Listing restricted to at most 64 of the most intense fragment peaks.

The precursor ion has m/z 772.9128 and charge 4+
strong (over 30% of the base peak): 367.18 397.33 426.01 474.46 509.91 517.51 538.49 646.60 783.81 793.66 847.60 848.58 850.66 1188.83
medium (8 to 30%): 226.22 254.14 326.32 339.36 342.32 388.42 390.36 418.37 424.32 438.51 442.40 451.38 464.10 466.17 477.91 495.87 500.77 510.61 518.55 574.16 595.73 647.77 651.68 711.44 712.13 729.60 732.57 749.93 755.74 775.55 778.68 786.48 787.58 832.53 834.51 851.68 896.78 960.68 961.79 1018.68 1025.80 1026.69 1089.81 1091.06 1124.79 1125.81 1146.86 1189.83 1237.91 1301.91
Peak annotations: b1 (418.37), y7 2+ (424.32), b5 2+ (426.01), b6 2+ (474.46), b7 2+ (509.91), b2 (517.51), b2 isotope (518.55), b8 2+ (538.49), b3 (646.60), b3 isotope (647.77), y11 2+ (651.68), b4-H2O (775.55), b4 (793.66), b5-H2O (832.53), y15 2+ (834.51), y7 (847.60), y7 isotope (848.58), b5 (850.66), b5 isotope (851.68), y8 (960.68), y8 isotope (961.79), b7 (1018.68), y9 (1089.81), b9 (1146.86), y10 (1188.83), y10 isotope (1189.83), y11 (1301.91)
Match: [TMTpro]-LVEM[Oxidation]GPAGAQFLGPVIVEIPHFGSM[Oxidation]R
Estimated confidence: 0.99
Could also be: -
Modifications: a TMTpro tag on the N-terminus, oxidation on M4 and oxidation on M25 | Molecular formula: C134[13C]7H223N33[15N]2O38S2 | Backbone bonds with an ion: 15 of 25 | Protein match: Ankyrin-3 (Ank3, G5E8K5) | Protein positions: 1047-1072 | Neutral mass: 3087.622 Da

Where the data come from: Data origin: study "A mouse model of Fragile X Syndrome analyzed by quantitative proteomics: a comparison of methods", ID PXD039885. The sample was obtained from Mus musculus. Conditions of this sample: material: cerebellum; tmt mix: wild type and Fmr1 knockout. Enzyme: trypsin. The measurements used Orbitrap Eclipse as the mass spectrometer and HCD for fragmentation. MS2 resolution: low (0.5 m/z tolerance).